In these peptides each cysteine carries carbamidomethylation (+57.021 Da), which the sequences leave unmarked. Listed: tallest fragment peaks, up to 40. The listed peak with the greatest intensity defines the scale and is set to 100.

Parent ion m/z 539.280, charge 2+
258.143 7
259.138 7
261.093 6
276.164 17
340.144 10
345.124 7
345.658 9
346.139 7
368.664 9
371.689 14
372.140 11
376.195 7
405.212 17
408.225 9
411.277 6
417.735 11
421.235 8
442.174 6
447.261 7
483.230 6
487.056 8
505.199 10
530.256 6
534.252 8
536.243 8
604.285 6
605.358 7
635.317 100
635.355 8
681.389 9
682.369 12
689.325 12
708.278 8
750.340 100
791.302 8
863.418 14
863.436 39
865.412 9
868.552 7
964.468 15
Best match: LTIDVMETR (confident)
Mods: none; Calculated monoisotopic mass: 1076.5536 Da; Bonds covered: 7 of 8; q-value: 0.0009; Neutral mass: 1076.545 Da; Order not shown by the fragments: T8-R9
Assigned peaks: 276.164 y2, 405.212 y3, 536.243 y4, 635.317 y5, 750.340 y6, 863.436 y7, 964.468 y8, 259.138 y2-NH3, 346.139 DVM internal

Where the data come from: Digestion of the proteins employed trypsin. Note that the instrument was timsTOF Pro.